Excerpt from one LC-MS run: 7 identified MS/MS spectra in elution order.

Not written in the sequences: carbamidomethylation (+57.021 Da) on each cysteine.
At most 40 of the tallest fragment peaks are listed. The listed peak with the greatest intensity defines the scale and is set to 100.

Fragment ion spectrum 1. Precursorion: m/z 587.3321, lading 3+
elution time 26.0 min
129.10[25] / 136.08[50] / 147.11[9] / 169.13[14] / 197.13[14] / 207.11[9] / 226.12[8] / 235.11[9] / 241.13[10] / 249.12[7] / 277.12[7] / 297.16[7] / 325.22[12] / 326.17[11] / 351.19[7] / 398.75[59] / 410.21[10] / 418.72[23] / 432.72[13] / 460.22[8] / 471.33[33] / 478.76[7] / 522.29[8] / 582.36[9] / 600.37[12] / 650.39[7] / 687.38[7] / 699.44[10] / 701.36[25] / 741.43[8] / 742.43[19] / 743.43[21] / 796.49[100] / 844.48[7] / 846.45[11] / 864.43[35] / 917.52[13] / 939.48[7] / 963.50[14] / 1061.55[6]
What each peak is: 147.11 (y1); 471.33 (y4); 600.37 (y5); 699.44 (y6); 796.49 (y7); 398.75 (y7^2+); 277.12 (b2); 701.36 (b6); 351.19 (b6^2+); 864.43 (b7); 432.72 (b7^2+); 963.50 (b8); 129.10 (y1-H2O); 582.36 (y5-H2O); 249.12 (a2); 169.13 (internal VP-CO); 197.13 (internal VP); 207.11 (internal AY-CO); 226.12 (internal PQ); 235.11 (internal AY); 297.16 (internal PQA); 325.22 (internal PVK); 326.17 (internal PVE); 460.22 (internal PQAY); 522.29 (internal PVEPV); 650.39 (internal PVEPVK); 136.08 (immonium Y)
Suggested sequence: FEKPQAYVPVEPVKK selected as M+1 99%
Protein: Uncharacterized protein (PSYICH_LOCUS10826, A0A9P0CZT8)

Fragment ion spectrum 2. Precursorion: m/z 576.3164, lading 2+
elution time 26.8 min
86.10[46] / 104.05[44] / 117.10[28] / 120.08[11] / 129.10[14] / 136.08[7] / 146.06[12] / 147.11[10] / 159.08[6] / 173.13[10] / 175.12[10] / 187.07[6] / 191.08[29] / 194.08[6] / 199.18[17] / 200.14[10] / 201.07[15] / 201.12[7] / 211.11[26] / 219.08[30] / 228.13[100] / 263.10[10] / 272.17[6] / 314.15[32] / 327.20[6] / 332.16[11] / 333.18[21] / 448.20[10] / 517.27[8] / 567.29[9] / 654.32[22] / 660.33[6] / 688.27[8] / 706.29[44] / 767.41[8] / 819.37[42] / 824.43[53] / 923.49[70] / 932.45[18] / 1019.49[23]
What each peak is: 175.12 (y1); 567.29 (y4); 654.32 (y5); 767.41 (y6); 824.43 (y7); 923.49 (y8); 228.13 (b2); 327.20 (b3); 517.27 (y9-H2O^2+); 211.11 (b2-NH3); 200.14 (a2); 173.13 (internal LS-CO); 201.12 (internal LS); 86.10 (immonium L/I); 136.08 (immonium Y)
Suggested sequence: VQVGLSYTQR selected as M+1 99%
Protein: Voltage-dependent anion-selective channel protein 3 (PSYICH_LOCUS10449, A0A9P0D3W2)

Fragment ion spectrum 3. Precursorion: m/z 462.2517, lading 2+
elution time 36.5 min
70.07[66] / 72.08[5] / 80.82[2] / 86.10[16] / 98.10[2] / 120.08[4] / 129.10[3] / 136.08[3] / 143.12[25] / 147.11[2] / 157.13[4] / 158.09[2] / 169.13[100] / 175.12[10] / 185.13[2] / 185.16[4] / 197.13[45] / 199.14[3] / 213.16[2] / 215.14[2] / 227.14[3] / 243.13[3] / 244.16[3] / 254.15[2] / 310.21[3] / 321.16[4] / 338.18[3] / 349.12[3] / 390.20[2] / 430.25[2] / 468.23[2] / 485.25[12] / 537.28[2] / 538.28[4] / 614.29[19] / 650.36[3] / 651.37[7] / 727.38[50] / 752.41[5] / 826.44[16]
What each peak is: 175.12 (y1); 338.18 (y2); 485.25 (y3); 614.29 (y4); 727.38 (y5); 826.44 (y6); 197.13 (b2); 310.21 (b3); 158.09 (y1-NH3); 321.16 (y2-NH3); 468.23 (y3-NH3); 169.13 (a2); 185.16 (internal VI-CO); 213.16 (internal VI); 215.14 (internal IE-CO); 243.13 (internal IE); 390.20 (internal IEF); 70.07 (immonium P); 72.08 (immonium V); 86.10 (immonium L/I); 120.08 (immonium F); 136.08 (immonium Y)
Suggested sequence: PVIEFYR 99%
Protein: GTP:AMP phosphotransferase, mitochondrial (Adk3, A0A9P0CI29)

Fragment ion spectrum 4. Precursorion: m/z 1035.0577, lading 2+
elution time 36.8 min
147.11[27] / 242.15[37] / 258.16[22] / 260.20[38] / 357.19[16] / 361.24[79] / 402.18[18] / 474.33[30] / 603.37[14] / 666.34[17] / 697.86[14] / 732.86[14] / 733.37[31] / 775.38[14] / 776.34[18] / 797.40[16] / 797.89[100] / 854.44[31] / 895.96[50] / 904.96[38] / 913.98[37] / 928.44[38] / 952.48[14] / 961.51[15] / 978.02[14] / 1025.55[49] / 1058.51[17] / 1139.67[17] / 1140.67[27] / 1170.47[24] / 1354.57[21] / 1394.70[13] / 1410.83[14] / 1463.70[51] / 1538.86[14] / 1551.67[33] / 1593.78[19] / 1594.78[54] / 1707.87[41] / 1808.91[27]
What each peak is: 147.11 (y1); 260.20 (y2); 361.24 (y3); 474.33 (y4); 603.37 (y5); 1139.67 (y11); 242.15 (b2); 402.18 (b3); 928.44 (b9); 1593.78 (b16); 797.40 (b16^2+); 904.96 (y18-NH3^2+); 952.48 (b19-NH3^2+); 1025.55 (prec-NH3^2+); 797.89 (b16^2+ M+1); 1140.67 (y11 M+1); 1594.78 (b16 M+1)
Suggested sequence: LQCQGAGGRPPASLAEITLK selected as M+2 90%
Protein: Thaumatin-like protein (PSYICH_LOCUS2638, A0A9P0CM51)

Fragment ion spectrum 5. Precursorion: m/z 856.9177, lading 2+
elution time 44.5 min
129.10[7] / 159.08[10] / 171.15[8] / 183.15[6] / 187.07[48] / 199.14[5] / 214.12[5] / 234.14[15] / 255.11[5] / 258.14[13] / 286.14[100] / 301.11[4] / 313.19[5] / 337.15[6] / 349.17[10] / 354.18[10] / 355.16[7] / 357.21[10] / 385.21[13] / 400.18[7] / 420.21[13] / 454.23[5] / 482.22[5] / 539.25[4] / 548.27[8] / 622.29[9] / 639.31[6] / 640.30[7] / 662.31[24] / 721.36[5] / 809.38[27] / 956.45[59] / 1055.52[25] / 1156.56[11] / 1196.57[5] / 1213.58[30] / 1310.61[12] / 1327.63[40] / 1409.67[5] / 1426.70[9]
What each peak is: 234.14 (y2); 349.17 (y3); 420.21 (y4); 548.27 (y5); 662.31 (y6); 809.38 (y7); 956.45 (y8); 1055.52 (y9); 1156.56 (y10); 1213.58 (y11); 1327.63 (y12); 1426.70 (y13); 187.07 (b2); 286.14 (b3); 385.21 (b4); 129.10 (y1-H2O); 1310.61 (y12-NH3); 1409.67 (y13-NH3); 482.22 (b5-NH3); 539.25 (b6-NH3); 639.31 (b7-H2O); 640.30 (b7-NH3); 159.08 (a2); 258.14 (a3); 357.21 (a4); 171.15 (internal VV-CO); 199.14 (internal VV); 214.12 (internal VN); 313.19 (internal VVN)
Suggested sequence: GEVVNGTVFFNQADSK selected as M+1 99%
Protein: Superoxide dismutase [Cu-Zn] (PSYICH_LOCUS7006, A0A9P0CWJ3)

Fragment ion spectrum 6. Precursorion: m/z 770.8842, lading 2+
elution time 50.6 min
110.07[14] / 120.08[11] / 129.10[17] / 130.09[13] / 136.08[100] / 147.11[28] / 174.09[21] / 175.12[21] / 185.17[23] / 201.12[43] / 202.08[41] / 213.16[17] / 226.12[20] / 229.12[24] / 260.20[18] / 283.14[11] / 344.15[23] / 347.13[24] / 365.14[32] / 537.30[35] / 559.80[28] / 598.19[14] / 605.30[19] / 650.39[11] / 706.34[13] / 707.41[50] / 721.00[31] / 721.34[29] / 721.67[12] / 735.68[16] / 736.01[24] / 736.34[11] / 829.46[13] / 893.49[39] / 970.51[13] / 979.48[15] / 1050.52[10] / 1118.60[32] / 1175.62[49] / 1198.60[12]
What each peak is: 147.11 (y1); 260.20 (y2); 537.30 (y5); 650.39 (y6); 707.41 (y7); 893.49 (y8); 1118.60 (y10); 559.80 (y10^2+); 1175.62 (y11); 202.08 (b2); 365.14 (b3); 129.10 (y1-H2O); 130.09 (y1-NH3); 347.13 (b3-H2O); 174.09 (a2); 226.12 (internal PQ); 283.14 (internal GPQ); 136.08 (immonium Y)
Suggested sequence: NSYGPQWGIGGYIK selected as M+1 99%
Protein: Uncharacterized protein (PSYICH_LOCUS7615, A0A9P0CVT3)

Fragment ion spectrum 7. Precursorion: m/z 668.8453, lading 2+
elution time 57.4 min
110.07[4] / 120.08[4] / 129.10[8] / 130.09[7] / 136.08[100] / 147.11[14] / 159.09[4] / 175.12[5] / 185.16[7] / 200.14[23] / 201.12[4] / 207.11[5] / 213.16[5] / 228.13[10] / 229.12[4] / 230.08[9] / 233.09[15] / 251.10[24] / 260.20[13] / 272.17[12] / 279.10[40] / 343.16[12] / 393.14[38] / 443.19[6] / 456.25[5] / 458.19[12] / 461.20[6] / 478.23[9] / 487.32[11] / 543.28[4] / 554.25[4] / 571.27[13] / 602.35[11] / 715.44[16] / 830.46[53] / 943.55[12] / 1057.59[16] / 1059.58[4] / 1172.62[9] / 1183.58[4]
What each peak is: 147.11 (y1); 260.20 (y2); 487.32 (y4); 602.35 (y5); 715.44 (y6); 830.46 (y7); 943.55 (y8); 1057.59 (y9); 1172.62 (y10); 279.10 (b2); 393.14 (b3); 129.10 (y1-H2O); 130.09 (y1-NH3); 251.10 (a2); 200.14 (internal NI-CO); 201.12 (internal ID-CO); 228.13 (internal NI); 229.12 (internal ID); 230.08 (internal DN); 343.16 (internal DNI); 456.25 (internal NIDL); 458.19 (internal DNID); 136.08 (immonium Y)
Suggested sequence: YDNIDLDNIIK selected as M+1 99%
Protein: Uncharacterized protein (PSYICH_LOCUS5190, A0A9P0CS76)

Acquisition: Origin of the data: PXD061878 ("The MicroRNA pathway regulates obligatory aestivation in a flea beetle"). This sample is of Psylliodes chrysocephalus origin. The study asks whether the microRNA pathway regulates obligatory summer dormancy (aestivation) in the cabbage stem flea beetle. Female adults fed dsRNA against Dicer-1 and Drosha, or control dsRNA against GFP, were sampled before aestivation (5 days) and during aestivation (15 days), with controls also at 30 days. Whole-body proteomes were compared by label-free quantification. The digesting enzyme was trypsin. Precursors were fragmented using HCD; instrument: Q Exactive.